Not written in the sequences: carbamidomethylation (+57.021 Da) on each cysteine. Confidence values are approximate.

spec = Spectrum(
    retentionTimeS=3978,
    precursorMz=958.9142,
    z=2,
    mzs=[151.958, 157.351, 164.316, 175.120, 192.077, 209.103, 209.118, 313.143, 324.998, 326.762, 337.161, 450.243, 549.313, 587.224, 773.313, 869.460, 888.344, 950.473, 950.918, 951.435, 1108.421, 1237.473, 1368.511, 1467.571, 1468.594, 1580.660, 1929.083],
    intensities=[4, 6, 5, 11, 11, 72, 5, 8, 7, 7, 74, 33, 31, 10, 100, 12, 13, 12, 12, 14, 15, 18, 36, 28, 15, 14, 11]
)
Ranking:
  AHQLVMEGYN[+0.9840]WCHDR: 99%
Mods: deamidation on N10 | Theoretical neutral mass: 1915.8094 Da | Matched intensity: 76% | Bond coverage: 9 of 14
Ion assignments: 175.120 [y1], 209.103 [b2], 337.161 [b3], 450.243 [b4], 549.313 [b5], 773.313 [y5], 888.344 [y6], 1108.421 [y8], 1237.473 [y9], 1368.511 [y10], 1467.571 [y11], 1580.660 [y12]

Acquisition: This one is from Homo sapiens. The sample was digested using trypsin. Fragmentation technique: HCD.